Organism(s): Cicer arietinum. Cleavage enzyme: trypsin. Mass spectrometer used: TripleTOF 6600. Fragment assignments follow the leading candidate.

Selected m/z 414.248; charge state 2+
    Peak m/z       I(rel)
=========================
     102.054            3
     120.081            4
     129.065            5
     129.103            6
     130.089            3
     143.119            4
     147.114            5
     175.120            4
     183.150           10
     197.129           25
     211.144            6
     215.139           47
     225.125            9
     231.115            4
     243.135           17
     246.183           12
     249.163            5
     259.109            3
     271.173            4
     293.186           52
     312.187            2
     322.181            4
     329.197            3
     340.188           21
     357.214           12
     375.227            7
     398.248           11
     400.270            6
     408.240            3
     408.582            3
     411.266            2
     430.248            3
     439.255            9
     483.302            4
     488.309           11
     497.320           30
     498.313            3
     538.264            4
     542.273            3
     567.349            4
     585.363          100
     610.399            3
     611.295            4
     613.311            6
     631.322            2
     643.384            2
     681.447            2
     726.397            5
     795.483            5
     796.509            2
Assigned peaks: y1 +K at 147.114 | y2 +V at 246.183 | y3 +E at 375.227 | y4 +I at 488.309 | y5 +P at 585.363 | y5++ at 293.186 | b2 +EI at 243.135 | b3 +P at 340.188 | y1-H2O at 129.103 | y1-NH3 at 130.089 | y3-H2O at 357.214 | y5-H2O at 567.349 | b2-H2O at 225.125 | b3-H2O at 322.181 | a1 at 102.054 | a2 at 215.139 | int. IP-CO at 183.150 | int. IP at 211.144 | int. PIEV at 439.255
Call: EIPIEVK
How sure: 45%
Not ruled out: ELPIEVK (45%)
Leucine and isoleucine cannot be told apart here.
Precursor neutral mass: 826.481 Da